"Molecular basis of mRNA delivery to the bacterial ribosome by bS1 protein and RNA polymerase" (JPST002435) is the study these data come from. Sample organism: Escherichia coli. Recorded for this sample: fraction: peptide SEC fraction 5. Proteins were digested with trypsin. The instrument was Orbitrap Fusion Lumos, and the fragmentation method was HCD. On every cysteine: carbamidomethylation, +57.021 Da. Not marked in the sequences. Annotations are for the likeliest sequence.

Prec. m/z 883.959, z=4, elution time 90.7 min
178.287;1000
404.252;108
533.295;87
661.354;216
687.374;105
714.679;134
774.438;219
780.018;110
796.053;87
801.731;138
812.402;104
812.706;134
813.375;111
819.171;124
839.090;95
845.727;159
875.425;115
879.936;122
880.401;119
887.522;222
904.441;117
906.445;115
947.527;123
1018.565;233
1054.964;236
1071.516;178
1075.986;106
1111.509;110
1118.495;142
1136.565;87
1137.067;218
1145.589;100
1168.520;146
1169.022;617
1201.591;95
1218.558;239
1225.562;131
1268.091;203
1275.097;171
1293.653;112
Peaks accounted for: 404.252 y4, 533.295 y5, 661.354 y6, 687.374 internal-PVDVYI, 774.438 y7, 887.522 y8, 947.527 b8, 1018.565 y9, 1201.591 b21^2+, 1293.653 y23^2+
Best match: FIPVDVYIPGCPPRPEAYMQALMLLQESIGK (confidence 0.90)
Modified residues: only the fixed ones
Matched intensity: 22%
Backbone bonds with an ion: 8 of 30
Species: Escherichia coli
Neutral mass: 3531.807 Da
Residues whose order the peaks leave open: F1-I8, P9-A21, S28-K31